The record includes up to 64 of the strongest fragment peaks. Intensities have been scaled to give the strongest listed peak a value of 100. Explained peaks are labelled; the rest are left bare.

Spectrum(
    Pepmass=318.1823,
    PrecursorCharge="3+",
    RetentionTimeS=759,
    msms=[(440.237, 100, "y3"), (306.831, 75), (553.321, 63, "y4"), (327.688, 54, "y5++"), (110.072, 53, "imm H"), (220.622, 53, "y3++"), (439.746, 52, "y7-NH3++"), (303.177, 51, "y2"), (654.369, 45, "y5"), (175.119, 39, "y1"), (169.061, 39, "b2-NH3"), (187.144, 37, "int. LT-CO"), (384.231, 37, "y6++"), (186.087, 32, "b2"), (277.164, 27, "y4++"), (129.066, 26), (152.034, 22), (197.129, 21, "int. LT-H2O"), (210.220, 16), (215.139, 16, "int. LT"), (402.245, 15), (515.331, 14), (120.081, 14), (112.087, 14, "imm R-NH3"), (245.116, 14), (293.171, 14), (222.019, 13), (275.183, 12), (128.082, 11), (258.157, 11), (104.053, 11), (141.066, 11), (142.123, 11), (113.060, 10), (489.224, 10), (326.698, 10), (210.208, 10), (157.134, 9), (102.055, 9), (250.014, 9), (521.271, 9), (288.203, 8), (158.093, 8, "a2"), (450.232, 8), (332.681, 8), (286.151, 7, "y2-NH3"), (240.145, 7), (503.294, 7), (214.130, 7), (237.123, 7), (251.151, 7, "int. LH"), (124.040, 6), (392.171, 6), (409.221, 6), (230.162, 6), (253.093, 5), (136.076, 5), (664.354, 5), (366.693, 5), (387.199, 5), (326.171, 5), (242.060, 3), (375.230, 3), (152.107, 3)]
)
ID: GQLTLHQR
Probability correct: 99%
Modifications: none | Elemental formula: C40H69N15O12 | Protein: Zinc finger protein 82 homolog (ZFP82, Q8N141) | Species: Homo sapiens | Stretches of unproven order: G1-Q2

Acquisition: Material from Homo sapiens was analysed. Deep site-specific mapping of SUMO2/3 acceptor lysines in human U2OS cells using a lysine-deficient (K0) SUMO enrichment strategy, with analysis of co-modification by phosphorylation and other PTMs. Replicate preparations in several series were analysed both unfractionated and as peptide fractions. The sample: strain: U2OS; material: cells; method: Q Exactive HF; fraction: F3. Proteolytic enzyme: trypsin. Ions fragmented via HCD.